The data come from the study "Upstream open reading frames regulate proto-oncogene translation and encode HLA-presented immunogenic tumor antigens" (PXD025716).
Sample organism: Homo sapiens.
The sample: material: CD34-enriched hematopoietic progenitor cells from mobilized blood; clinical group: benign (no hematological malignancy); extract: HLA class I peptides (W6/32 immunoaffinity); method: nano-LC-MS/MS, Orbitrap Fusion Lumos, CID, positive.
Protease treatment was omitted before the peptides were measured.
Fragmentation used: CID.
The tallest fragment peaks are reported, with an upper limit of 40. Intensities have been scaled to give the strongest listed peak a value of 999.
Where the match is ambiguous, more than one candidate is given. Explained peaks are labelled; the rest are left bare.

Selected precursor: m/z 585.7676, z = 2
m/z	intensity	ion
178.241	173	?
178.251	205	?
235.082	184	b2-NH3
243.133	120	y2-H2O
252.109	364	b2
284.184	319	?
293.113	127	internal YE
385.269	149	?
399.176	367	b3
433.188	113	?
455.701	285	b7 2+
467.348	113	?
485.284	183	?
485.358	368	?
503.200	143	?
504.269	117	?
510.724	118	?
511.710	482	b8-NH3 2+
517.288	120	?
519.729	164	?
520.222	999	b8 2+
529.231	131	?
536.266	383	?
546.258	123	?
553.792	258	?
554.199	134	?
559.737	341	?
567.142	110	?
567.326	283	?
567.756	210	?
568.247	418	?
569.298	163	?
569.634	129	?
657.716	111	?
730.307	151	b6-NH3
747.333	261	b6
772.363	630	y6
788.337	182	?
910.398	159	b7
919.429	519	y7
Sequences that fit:
#1 NHFPNHYEL (prob. 99%)
PTMs: none
Formula: C54H71N15O15
Monoisotopic mass: 1169.5254 Da
Mass error: -4.1 ppm
Share of listed intensity explained: 47%
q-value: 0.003
Protein match: Polyglutamylase complex subunit TTLL1 (TTLL1, O95922)
Measured neutral mass: 1169.521 Da
Stretches of unproven order: N1-H2, P4-H6